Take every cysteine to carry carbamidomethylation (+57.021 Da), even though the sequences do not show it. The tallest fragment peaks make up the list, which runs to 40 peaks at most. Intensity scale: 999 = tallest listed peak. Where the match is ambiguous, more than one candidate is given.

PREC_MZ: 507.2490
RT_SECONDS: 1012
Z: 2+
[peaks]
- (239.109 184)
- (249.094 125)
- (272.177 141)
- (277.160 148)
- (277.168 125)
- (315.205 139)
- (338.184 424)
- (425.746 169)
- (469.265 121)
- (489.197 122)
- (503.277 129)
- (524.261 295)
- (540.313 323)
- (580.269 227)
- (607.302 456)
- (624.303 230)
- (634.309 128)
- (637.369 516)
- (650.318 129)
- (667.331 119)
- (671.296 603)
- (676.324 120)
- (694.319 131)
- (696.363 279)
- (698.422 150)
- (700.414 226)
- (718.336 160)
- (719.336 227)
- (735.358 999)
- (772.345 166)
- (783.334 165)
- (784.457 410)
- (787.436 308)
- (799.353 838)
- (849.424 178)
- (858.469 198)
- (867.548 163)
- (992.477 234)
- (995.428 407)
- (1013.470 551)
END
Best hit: TLQM[+15.9949]WYR [98%]
Molecular formula: C46H68N12O12S
Monoisotopic mass: 1012.4800 Da
Explained intensity: 35%
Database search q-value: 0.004
Neutral mass: 1012.483 Da
Order not shown by the fragments: T1-L2, Y6-R7
Peak annotations: 338.18 = y2 +YR; 524.26 = y3 +W; 671.30 = y4 +M[+15.9949]; 799.35 = y5 +Q; 607.30 = y4-CH4SO; 735.36 = y5-CH4SO; 315.21 = a3

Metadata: Proteolysis: trypsin. The peptides were measured on timsTOF Pro.